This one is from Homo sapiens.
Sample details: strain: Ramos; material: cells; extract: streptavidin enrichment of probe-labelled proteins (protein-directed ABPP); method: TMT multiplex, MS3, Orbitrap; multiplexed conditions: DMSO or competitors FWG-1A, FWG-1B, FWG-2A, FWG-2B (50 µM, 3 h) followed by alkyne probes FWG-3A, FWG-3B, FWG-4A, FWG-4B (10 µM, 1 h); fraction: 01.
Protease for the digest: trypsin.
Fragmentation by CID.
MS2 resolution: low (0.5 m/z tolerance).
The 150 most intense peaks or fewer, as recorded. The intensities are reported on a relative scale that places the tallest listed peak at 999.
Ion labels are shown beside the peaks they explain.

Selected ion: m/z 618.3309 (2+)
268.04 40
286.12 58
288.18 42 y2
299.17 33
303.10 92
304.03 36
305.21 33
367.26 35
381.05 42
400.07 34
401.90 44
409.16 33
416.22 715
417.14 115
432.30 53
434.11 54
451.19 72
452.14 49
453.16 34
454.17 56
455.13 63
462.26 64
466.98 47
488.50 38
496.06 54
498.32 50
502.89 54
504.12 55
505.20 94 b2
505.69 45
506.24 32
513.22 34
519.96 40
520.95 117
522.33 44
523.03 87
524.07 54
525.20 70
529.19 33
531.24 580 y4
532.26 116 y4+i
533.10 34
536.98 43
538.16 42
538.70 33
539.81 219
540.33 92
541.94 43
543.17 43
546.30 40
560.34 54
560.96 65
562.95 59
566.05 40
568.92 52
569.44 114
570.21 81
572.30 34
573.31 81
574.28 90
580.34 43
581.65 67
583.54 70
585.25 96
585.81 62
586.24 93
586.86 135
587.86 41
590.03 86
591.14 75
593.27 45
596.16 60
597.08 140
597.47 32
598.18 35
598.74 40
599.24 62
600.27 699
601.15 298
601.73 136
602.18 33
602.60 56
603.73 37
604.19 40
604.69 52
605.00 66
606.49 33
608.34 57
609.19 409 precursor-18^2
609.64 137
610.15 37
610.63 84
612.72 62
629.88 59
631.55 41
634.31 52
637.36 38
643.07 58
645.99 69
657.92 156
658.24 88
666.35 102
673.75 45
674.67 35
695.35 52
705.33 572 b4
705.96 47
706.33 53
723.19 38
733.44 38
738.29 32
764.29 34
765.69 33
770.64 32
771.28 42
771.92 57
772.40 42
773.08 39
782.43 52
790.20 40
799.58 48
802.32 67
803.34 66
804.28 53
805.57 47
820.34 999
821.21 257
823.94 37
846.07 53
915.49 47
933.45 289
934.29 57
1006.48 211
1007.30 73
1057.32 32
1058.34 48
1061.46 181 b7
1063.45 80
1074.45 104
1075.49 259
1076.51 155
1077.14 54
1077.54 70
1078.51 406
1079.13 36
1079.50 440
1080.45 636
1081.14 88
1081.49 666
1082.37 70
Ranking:
  [+304.2071]-EAAENELR, 55%
  [+304.2071]-EEAVAEGAR, 5%
Different peptides fit this precursor.
Neutral mass: 1234.647 Da